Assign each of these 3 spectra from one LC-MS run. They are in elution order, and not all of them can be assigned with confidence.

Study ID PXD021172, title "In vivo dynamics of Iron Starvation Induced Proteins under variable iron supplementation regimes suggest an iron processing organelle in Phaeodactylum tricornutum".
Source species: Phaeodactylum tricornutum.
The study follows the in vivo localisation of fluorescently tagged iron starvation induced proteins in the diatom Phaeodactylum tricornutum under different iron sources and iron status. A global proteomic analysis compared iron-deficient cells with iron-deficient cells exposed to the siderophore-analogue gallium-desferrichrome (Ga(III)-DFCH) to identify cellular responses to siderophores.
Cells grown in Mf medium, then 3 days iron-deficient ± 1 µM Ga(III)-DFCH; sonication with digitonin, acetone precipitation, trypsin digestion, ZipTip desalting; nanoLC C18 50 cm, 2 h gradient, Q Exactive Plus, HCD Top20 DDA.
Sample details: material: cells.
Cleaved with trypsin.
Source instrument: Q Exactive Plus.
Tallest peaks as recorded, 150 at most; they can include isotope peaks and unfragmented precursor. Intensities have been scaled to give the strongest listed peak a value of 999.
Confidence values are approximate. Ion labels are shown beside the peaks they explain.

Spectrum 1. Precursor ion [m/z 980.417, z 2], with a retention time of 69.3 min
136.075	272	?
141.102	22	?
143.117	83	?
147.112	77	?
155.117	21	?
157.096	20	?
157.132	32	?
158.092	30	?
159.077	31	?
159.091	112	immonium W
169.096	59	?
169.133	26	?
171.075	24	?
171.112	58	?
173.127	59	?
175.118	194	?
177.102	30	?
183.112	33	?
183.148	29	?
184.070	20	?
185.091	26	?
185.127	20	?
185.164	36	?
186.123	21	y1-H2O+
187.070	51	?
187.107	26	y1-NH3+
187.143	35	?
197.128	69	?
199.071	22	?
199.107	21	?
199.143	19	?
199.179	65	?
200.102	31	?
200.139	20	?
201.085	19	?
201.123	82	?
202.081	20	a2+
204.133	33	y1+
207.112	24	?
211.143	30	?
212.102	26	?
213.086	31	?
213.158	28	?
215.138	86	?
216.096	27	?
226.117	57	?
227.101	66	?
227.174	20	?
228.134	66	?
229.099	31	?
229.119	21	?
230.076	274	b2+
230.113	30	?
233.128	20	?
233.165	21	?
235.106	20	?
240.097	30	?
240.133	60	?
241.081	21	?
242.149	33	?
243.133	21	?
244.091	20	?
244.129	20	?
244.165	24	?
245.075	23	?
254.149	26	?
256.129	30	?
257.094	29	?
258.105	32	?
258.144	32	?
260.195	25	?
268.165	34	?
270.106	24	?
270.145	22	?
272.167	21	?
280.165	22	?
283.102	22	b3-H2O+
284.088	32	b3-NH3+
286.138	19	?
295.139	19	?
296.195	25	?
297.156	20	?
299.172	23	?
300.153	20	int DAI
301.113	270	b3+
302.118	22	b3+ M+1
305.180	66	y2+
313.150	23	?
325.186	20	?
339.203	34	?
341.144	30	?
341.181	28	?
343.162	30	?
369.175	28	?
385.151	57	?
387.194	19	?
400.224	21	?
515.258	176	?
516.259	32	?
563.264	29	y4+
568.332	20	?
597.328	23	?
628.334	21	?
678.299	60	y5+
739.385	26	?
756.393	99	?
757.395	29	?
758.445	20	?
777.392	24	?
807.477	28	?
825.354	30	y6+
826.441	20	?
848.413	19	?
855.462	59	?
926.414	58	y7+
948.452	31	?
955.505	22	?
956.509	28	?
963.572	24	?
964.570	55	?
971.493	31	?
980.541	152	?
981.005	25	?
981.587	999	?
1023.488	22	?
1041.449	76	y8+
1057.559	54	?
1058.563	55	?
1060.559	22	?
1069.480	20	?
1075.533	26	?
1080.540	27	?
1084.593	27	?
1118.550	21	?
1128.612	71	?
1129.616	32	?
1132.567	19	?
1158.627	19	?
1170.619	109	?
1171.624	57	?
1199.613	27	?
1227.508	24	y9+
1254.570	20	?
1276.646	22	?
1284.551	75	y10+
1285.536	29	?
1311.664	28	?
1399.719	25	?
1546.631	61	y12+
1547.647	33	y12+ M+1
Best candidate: NDAIDFGWDTFDEETK[Carbamidomethyl] [fair, 65%]; alternatively anything else [speculative, 35%]

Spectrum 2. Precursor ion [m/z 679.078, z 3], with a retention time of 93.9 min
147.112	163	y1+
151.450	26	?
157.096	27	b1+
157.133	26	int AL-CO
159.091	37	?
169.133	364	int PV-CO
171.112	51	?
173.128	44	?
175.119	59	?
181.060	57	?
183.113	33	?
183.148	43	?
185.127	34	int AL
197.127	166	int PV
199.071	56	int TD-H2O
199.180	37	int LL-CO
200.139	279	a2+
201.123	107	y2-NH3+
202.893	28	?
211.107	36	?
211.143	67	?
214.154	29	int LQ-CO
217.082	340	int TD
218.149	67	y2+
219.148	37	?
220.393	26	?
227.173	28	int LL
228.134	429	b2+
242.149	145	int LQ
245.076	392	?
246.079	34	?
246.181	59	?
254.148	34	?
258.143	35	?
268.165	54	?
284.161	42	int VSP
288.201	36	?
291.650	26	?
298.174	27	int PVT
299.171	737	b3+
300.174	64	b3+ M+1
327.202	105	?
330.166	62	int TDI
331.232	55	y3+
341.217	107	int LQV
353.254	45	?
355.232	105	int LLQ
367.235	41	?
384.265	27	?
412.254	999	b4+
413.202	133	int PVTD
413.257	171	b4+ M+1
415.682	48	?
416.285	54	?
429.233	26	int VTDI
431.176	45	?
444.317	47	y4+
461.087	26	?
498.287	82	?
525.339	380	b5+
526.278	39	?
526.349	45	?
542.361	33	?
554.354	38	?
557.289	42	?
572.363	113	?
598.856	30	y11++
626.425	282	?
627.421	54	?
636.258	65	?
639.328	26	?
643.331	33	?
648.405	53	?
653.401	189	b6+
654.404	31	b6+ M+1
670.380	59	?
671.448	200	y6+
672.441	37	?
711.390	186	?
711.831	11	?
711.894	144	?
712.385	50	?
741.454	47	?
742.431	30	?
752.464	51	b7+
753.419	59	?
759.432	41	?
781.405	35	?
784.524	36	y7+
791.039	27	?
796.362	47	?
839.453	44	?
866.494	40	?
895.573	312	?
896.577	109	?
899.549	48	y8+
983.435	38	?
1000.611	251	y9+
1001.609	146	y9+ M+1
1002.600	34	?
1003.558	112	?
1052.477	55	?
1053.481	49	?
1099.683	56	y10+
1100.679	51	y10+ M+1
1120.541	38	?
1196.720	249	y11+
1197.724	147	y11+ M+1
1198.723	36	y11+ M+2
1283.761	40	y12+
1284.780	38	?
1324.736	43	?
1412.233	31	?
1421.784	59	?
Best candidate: [Carbamidomethyl]-VAALLQVSPVTDIVQILAK [good, 90%]

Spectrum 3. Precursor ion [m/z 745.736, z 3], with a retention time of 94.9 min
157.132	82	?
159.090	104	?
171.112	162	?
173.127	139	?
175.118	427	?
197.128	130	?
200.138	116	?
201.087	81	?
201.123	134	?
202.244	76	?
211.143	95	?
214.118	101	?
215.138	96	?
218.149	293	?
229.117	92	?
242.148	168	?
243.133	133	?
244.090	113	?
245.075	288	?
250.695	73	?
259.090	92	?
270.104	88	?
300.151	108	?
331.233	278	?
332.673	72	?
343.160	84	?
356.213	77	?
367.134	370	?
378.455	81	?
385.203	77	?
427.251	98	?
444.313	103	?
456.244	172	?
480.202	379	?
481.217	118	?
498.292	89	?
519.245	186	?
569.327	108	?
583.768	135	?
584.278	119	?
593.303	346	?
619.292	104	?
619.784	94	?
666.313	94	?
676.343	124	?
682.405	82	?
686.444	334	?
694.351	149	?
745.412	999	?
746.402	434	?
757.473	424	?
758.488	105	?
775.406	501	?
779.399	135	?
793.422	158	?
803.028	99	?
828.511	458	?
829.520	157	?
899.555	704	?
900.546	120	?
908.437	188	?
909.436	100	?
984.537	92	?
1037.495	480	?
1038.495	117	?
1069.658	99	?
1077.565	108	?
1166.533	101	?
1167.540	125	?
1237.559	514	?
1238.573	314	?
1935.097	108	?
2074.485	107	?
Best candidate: none found